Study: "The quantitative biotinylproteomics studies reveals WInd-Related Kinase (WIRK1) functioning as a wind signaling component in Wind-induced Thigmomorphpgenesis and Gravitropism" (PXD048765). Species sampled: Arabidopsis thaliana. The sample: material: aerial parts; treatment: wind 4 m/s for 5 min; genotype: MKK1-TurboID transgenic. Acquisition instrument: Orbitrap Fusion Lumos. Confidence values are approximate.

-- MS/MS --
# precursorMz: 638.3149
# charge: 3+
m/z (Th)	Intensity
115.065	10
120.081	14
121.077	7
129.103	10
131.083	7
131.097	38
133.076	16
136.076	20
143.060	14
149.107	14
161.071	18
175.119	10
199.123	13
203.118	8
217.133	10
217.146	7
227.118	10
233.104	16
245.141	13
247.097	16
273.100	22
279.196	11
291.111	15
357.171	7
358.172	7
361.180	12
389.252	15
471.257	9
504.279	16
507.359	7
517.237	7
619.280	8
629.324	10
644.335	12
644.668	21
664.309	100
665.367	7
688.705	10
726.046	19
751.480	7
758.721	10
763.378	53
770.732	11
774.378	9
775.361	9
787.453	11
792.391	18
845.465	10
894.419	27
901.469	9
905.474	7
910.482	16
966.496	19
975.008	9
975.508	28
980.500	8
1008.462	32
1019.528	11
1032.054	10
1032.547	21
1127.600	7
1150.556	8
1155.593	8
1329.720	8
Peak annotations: 175.119 y1 | 389.252 y3 | 504.279 y4 | 664.309 y5 | 763.378 y6 | 894.419 y7 | 1008.462 y8 | 471.257 b5 | 629.324 b7 | 792.391 b8 | 905.474 b9 | 1150.556 b11 | 774.378 b8-18 | 775.361 b8-17 | 358.172 int. GSNV | 136.076 imm Y
Call: IGSNVSAYINMVC(+57.02)DTLR 99%
Modified residues: carbamidomethylation on C13
Calculated monoisotopic mass: 1911.9183 Da
Error: +2.4 ppm
Organism: Arabidopsis thaliana
Precursor neutral mass: 1911.923 Da